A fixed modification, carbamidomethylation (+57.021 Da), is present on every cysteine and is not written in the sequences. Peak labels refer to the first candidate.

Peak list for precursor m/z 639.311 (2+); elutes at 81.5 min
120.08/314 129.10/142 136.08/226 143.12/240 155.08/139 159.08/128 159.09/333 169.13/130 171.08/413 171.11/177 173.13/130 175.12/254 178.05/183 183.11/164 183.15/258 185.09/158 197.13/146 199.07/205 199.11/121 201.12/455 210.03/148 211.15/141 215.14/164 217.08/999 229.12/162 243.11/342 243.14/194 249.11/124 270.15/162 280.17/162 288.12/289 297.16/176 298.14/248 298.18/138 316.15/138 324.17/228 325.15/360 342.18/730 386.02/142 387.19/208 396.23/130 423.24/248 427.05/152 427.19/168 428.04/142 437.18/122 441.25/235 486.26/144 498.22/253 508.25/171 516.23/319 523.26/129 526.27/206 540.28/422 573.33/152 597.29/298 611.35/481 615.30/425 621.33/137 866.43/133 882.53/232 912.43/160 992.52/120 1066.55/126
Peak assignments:
229.12: b2+
316.15: b3+
516.23: b5+
615.30: b6+
217.08: y2-H2O+
298.14: b3-H2O+
427.19: b4-H2O+
498.22: b5-H2O+
597.29: b6-H2O+
912.43: b9-H2O+
201.12: a2+
288.12: internal SEA
387.19: internal VSEA
What it could be:
1) EVSEAVVDTLES, 65%
2) anything else, 35%
Measured neutral mass: 1276.607 Da

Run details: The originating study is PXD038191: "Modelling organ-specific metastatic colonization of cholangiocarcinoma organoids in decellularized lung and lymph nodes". The origin of the sample is Homo sapiens. Experimental condition: material: decellularized lung tissue. enzyme=trypsin. Precursors were fragmented using HCD; instrument: Orbitrap Fusion Lumos.